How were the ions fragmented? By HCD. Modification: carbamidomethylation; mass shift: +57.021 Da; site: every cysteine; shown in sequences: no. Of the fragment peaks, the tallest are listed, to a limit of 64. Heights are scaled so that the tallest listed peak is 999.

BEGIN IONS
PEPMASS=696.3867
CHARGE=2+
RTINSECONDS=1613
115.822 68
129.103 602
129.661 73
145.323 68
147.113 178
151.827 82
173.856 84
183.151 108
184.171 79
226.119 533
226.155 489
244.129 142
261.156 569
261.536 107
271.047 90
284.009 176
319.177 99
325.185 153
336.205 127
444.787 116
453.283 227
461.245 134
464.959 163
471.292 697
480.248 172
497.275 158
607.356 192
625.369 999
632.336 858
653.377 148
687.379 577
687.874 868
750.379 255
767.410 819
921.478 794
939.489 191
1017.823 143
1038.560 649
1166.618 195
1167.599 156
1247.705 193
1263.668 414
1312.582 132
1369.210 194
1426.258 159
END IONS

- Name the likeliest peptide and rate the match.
  KPQVEANPGPLNK 0.99

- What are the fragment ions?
  129.10 [y1-H2O], 147.11 [y1], 226.12 [internal PQ], 226.16 [b2], 244.13 [y2-NH3], 261.16 [y2], 325.19 [internal PQV], 336.21 [b3-H2O], 453.28 [b4], 461.25 [b9(2+)], 471.29 [y4], 625.37 [y6], 632.34 [y12(2+)], 687.38 [precursor-H2O(2+)], 687.87 [precursor-NH3(2+)], 750.38 [b7-NH3], 767.41 [b7], 921.48 [b9], 939.49 [y9], 1038.56 [y10], 1166.62 [y11], 1263.67 [y12]

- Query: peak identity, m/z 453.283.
  The peak at m/z 453.283 comes from b4, that is, the first 4 residues (KPQV), charge 1+.

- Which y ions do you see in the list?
  y1, y2, y4, y6, y9, y10, y11 and y12.

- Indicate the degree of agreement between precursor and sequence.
  The theoretical m/z is 696.3857, which gives an error of +1.4 ppm.

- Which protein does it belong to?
  Protein FAM90A1 (FAM90A1, Q86YD7), residues 86 to 98; the same sequence is also encoded elsewhere (other genes: 2).